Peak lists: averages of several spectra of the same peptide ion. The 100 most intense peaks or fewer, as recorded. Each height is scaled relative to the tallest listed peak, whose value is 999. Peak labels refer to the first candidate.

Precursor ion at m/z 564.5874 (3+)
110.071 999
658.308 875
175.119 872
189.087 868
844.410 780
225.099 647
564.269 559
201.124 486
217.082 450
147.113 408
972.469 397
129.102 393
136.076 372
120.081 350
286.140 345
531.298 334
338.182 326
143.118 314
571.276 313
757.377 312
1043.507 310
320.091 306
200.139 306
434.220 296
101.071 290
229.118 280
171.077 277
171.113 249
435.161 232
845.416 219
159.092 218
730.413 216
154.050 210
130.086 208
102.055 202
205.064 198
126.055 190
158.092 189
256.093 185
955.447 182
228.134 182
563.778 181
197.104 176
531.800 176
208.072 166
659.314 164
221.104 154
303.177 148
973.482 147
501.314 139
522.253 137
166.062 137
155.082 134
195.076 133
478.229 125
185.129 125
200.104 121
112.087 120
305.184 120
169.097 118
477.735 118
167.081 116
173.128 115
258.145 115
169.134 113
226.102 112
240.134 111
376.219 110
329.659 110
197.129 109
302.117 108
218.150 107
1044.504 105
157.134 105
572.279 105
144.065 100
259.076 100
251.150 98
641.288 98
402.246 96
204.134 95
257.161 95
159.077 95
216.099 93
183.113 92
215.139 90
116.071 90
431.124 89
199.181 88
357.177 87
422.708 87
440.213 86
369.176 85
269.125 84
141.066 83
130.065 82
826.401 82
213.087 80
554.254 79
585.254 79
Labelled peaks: {"175.119": "y1", "303.177": "y2", "434.220": "y3", "571.276": "y4", "286.140": "y4 2+", "658.308": "y5", "329.659": "y5 2+", "757.377": "y6", "844.410": "y7", "422.708": "y7 2+", "972.469": "y8", "1043.507": "y9", "522.253": "y9 2+", "217.082": "b2", "158.092": "y1-NH3", "554.254": "y4-NH3", "641.288": "y5-NH3", "826.401": "y7-H2O", "955.447": "y8-NH3", "477.735": "y8-H2O 2+", "478.229": "y8-NH3 2+", "585.254": "b6-CH4SO", "189.087": "a2", "320.091": "int. M[Oxidation]GD", "357.177": "int. GDLA", "101.071": "imm. Q", "102.055": "imm. E", "110.071": "imm. H", "112.087": "imm. R-NH3", "572.279": "y4 isotope", "659.314": "y5 isotope", "845.416": "y7 isotope", "973.482": "y8 isotope", "1044.504": "y9 isotope"}
Ranking:
1) SEM[Oxidation]GDLAQSVSHMQR	high, 99%
PTMs: oxidation on M3; Molecular formula: C66H110N22O26S2; Explained intensity: 46%; Cleavages seen: 10 of 14; Taxon: Escherichia coli; Order not shown by the fragments: S1-E2, M3-L6

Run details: The sample was obtained from Escherichia coli. Spectra were acquired by HCD fragmentation.